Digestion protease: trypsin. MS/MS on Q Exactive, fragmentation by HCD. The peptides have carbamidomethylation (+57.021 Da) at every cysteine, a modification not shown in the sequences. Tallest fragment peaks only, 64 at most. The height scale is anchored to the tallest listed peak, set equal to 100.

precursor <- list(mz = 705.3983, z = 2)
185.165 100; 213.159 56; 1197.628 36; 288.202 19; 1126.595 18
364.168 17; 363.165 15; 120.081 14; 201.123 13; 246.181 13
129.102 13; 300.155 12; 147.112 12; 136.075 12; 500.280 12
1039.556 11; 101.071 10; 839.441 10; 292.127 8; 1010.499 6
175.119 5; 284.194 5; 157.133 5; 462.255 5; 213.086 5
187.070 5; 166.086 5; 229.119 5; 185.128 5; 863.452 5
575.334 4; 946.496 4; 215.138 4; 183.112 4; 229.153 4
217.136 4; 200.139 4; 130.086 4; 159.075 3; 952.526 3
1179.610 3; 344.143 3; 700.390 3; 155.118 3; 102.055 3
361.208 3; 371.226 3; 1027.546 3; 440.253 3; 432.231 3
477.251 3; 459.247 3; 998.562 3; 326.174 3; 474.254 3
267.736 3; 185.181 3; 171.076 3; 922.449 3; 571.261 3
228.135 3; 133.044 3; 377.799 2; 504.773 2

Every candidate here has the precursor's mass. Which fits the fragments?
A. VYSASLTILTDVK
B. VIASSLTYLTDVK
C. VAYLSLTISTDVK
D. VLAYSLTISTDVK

B; VIASSLTYLTDVK.

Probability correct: 99%
Marked peaks: 147.112 = y1 +K, 246.181 = y2 +V, 361.208 = y3 +D, 462.255 = y4 +T, 575.334 = y5 +L, 839.441 = y7 +TY, 952.526 = y8 +L, 1039.556 = y9 +S, 1126.595 = y10 +S, 1197.628 = y11 +A, 213.159 = b2 +VI, 284.194 = b3 +A, 371.226 = b4 +S, 129.102 = y1-H2O, 130.086 = y1-NH3, 229.153 = y2-NH3, 1179.610 = y11-H2O, 440.253 = b5-H2O, 185.165 = a2, 157.133 = int. IA-CO, 159.075 = int. AS, 183.112 = int. SL-H2O, 185.128 = int. IA, 201.123 = int. SL, 215.138 = int. LT, 136.075 = immonium Y
Probably co-isolated: GELVM(ox)YTVPDLR, 2+, precursor 704.86. Ions: 175.119 = y1, 187.070 = b2, 288.202 = y2, 300.155 = b3, 500.280 = y4, 700.390 = y6, 863.452 = y7